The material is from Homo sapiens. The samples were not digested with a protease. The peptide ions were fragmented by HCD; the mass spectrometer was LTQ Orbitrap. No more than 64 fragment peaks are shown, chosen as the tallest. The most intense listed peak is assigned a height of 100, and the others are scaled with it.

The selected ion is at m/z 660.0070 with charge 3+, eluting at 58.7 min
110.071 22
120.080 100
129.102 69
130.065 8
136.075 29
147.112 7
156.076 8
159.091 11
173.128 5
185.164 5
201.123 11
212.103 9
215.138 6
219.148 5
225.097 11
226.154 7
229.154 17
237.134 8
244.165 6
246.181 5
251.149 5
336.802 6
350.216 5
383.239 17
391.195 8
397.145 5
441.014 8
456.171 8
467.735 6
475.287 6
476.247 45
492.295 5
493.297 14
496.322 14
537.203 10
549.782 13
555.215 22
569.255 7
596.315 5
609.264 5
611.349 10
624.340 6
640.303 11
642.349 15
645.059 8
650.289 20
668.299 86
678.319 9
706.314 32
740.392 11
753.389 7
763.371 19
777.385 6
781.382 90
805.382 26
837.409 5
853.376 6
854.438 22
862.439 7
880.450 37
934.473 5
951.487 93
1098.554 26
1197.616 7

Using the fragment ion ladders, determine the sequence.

Converting the precursor at m/z 660.0070 (3+) to neutral mass gives 1976.999 Da.

y series from the C-terminal end, starting value H2O + H+ (19.018):
y1 147.112: +128.094 = K
y2 246.181: +99.069 = V
y3 383.239: +137.058 = H
y4 496.322: +113.083 = L/I
y5 611.349: +115.027 = D
y6 740.392: +129.043 = E
y7 854.438: +114.046 = N
y8 951.487: +97.049 = P
y9 1098.554: +147.067 = F
y10 1197.616: +99.062 = V
From the end of the y ladder to the whole peptide (MH+): 780.39 = residues left unassigned

b ions read from the N-terminal end; the starting point is a proton (1.007):
b ion 397.145: +396.138 = residues left unassigned
b ion 555.215: +158.070 = a mass that would fit A + S, or G + T
b ion 668.299: +113.084 = L/I
b ion 781.382: +113.083 = L/I
b ion 880.450: +99.068 = V

Together the steps give {396.138}{158.070}LLVFPNEDLHVK, with each open stretch written as its mass. L stands for leucine or isoleucine, which have the same mass.

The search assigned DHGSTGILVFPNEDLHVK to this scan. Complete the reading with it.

396.138 Da is DHGS, whose residues add up to 396.139.
158.070 Da is TG, whose residues add up to 158.069.
The whole peptide comes to 1976.996 Da, against 1976.999 measured.

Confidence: 0.98
Ion assignments: 120.080 [Imm-F]; 951.487 [y8]; 781.382 [b8]; 668.299 [b7]; 129.102 [y1-H2O]; 476.247 [y8²⁺]; 880.450 [b9]; 706.314 [int PNEDLH]; 1098.554 [y9]; 555.215 [b6]; 854.438 [y7]; 110.071 [Imm-H]; 650.289 [b7-H2O]; 763.371 [b8-H2O]; 383.239 [y3]; 229.154 [y2-NH3]; 496.322 [y4]; 549.782 [y9²⁺]; 740.392 [y6]; 640.303 [a7]; 225.097 [a2]; 611.349 [y5]; 537.203 [b6-H2O]; 212.103 [int PN]; 456.171 [int PNED]; 237.134 [int HV]; 391.195 [b8²⁺]; 147.112 [y1]; 569.255 [int PNEDL]; 862.439 [b9-H2O]; 753.389 [a8]; 1197.616 [y10]; 467.735 [y8-NH3²⁺]; 246.181 [y2]; 837.409 [y7-NH3]; 350.216 [int LHV]; 397.145 [b4]; 251.149 [int LH]